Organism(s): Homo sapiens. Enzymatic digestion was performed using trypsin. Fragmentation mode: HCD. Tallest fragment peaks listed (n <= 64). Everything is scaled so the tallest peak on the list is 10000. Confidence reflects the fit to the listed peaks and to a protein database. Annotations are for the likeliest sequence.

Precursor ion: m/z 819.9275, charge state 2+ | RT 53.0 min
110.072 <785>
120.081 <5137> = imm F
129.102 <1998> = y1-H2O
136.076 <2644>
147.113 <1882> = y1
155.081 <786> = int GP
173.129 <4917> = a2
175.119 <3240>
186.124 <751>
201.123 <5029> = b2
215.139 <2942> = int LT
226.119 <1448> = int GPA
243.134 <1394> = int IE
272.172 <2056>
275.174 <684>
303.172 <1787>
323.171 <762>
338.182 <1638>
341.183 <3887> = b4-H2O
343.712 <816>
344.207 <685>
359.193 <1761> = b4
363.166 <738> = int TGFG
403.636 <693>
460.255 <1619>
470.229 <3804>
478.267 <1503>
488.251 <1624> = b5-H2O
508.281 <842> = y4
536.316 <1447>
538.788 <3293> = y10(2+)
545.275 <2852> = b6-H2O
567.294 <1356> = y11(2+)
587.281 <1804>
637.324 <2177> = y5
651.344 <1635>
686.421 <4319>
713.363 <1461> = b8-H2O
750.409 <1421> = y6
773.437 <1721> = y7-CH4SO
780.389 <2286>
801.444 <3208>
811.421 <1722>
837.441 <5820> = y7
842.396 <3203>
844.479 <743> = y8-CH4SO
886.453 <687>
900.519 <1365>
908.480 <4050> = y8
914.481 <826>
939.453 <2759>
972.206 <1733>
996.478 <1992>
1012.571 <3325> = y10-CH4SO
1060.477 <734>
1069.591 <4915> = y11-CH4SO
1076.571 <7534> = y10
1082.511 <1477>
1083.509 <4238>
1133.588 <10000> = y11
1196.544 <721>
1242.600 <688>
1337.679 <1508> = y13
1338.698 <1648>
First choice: SLTGFGPAASIEM[Oxidation]TLK
Reliability: confident
Other candidates: none in contention
Precursor mass error: +4.3 ppm
Matched intensity: 58%
Source protein: Mediator of RNA polymerase II transcription subunit 13-like (MED13L, Q71F56)
Location: 1770-1785
Protein's organism: Homo sapiens
Measured neutral mass: 1637.840 Da
Order not shown by the fragments: S1-L2, P7-A8, M13-L15